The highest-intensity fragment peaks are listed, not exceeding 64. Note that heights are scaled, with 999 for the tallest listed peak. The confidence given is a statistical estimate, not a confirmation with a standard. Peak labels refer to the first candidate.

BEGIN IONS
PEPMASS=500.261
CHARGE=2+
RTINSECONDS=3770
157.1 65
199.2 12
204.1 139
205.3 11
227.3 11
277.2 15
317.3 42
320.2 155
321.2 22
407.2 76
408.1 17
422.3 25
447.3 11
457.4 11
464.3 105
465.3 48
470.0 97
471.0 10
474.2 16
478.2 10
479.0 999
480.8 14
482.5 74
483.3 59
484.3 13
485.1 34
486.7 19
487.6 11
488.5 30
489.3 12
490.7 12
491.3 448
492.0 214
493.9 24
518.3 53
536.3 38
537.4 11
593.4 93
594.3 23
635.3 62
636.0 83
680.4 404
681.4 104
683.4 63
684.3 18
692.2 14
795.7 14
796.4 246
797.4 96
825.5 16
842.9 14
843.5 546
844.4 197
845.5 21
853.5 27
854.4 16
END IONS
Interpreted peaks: b1+ = 157.1, y2+ = 204.1, y3+ = 317.3, b2+ = 320.2, b3+ = 407.2, b3+ 13C = 408.1, y7++ = 422.3, y4+ = 464.3, p-H2O++ = 491.3, b4-H2O+ = 518.3, b4+ = 536.3, b4+ 13C = 537.4, y5+ = 593.4, y5+ 13C = 594.3, y6+ = 680.4, y6+ 13C = 681.4, b5+ = 683.4, b5+ 13C = 684.3, b6+ = 796.4, b6+ 13C = 797.4, y7+ = 843.5, y7+ 13C = 844.4, b7+ = 853.5, b7+ 13C = 854.4
Best match: (carb)-LYSEFLGK (highly likely)
Modified residues: carbamylation on the N-terminus
Molecular formula: C47H70N10O14
Cleavages seen: 7 of 7
Measured neutral mass: 998.507 Da
Residues whose order the peaks leave open: none

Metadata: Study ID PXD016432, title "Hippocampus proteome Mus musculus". Sample species: Mus musculus. Proteins were proteolysed with trypsin. Mass spectrometer Orbitrap Fusion ETD, fragmentation CID. Fragment tolerance: 0.5 m/z.